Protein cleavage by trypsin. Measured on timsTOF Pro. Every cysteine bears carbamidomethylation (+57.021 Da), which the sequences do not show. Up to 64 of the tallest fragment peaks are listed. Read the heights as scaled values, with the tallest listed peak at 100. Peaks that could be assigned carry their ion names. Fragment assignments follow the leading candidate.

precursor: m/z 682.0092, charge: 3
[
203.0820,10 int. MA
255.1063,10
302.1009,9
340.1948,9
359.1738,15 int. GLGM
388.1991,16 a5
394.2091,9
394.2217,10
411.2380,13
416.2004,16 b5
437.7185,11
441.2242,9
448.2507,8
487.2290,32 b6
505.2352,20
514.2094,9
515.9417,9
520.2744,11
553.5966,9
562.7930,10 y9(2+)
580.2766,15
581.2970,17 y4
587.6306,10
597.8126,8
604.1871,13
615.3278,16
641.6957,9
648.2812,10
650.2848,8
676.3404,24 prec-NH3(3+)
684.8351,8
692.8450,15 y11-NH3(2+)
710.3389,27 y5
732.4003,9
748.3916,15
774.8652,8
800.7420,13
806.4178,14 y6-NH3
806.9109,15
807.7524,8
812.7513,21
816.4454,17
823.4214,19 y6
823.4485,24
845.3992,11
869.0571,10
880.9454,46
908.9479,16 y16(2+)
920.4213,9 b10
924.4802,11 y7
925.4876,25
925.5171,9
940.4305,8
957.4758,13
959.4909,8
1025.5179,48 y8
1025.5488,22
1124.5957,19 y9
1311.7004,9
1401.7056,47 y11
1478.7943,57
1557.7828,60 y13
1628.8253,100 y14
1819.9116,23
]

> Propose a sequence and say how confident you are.
GGLGMAGVYNVTTLEYDKR [very strong]

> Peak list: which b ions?
b5, b6 and b10.

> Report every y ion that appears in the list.
y4, y5, y6, y7, y8, y9, y11, y13, y14 and y16.

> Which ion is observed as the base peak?
The signal at m/z 1628.8253 corresponds to y14, namely the last 14 residues (AGVYNVTTLEYDKR), charge 1+.

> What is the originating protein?
Ubiquinol oxidase subunit 2 (qoxA, A0A0H3C994), residues 309 to 327.